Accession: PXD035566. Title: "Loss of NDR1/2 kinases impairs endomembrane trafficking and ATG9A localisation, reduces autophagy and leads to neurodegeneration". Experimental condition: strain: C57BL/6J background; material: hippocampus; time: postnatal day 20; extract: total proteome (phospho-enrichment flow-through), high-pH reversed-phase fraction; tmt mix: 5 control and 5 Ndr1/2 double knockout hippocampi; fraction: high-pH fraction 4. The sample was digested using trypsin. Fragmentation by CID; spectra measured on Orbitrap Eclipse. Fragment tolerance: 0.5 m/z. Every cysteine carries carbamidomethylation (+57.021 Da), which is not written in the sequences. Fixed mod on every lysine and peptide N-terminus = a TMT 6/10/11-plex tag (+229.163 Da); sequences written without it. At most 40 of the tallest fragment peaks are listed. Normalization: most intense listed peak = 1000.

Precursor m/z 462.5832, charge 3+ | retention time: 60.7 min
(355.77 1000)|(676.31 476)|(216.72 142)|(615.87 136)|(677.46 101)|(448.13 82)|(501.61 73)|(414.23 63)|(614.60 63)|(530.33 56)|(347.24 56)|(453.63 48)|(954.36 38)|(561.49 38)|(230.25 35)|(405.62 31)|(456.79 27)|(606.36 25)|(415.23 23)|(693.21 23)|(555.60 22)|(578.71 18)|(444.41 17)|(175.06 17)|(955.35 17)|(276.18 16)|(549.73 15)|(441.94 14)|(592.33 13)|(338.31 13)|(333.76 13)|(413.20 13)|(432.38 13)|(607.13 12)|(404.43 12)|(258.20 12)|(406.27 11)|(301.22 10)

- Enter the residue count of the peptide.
  The peptide is 9 residues long.

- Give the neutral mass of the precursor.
  Take the m/z, subtract 1.00728, multiply what remains by 3, and you get 1384.728 Da.

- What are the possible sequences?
  ALFDYDRTR
Certainty: high

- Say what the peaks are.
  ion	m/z
y5++	355.77
b4	676.31
y3++	216.72
b4 iso1	677.46
b3	561.49
p-H2O+++	456.79
b8++	606.36
y5-NH3	693.21
b7++	555.60

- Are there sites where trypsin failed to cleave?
  1 found, after R7.

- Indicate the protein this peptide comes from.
  Disks large homolog 3 (Dlg3, P70175), residues 526 to 534.

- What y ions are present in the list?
  y3 and y5.